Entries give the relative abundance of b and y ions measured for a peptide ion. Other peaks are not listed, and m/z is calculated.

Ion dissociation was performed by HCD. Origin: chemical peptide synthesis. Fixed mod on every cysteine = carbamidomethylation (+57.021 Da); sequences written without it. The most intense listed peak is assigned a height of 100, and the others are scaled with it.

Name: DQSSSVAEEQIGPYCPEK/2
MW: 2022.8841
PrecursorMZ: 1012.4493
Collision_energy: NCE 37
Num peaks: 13
147.113 14 y1
244.093 100 b2
276.155 8 y2
331.125 17 b3
373.208 79 y3
533.239 38 y4
696.302 10 y5
793.355 49 y6
850.376 84 y7
963.460 15 y8
1220.562 11 y10
1349.604 14 y11
1420.641 17 y12

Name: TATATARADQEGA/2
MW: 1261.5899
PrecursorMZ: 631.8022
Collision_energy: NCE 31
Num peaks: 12
147.076 12 y2
173.092 61 b2
274.140 15 b3
345.177 21 b4
587.278 21 b12++
744.400 9 b8
746.343 39 y7
817.380 9 y8
918.428 100 y9
987.485 12 b10
989.465 18 y10
1090.512 67 y11

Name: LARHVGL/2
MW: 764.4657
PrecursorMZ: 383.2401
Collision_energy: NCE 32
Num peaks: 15
132.102 14 y1
185.128 2 b2
189.123 21 y2
239.648 20 b4++
288.192 2 y3
289.182 5 b5++
317.693 12 b6++
326.698 15 y6++
341.230 43 b3
425.251 4 y4
478.288 100 b4
577.357 10 b5
581.352 14 y5
634.378 12 b6
652.389 49 y6

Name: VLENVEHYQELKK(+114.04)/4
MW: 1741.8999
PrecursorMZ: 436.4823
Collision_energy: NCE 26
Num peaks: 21
213.160 34 b2
342.202 3 b3
389.251 17 y2
411.211 3 b7++
429.895 3 y9+++
456.245 4 b4
461.753 5 y6++
502.335 12 y3
510.923 8 y11+++
530.283 29 y7++
548.618 18 y12+++
594.804 32 y8++
621.293 3 b10++
631.377 15 y4
644.338 45 y9++
701.360 100 y10++
759.436 7 y5
765.881 57 y11++
922.499 9 y6
1059.558 3 y7
1188.601 3 y8

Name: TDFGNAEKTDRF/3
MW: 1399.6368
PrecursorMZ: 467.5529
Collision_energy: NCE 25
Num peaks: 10
217.082 18 b2
322.187 2 y2
433.722 1 y7++
490.743 3 y8++
519.254 28 y9++
538.262 4 y4
592.788 100 y10++
650.302 36 y11++
666.357 3 y5
795.400 2 y6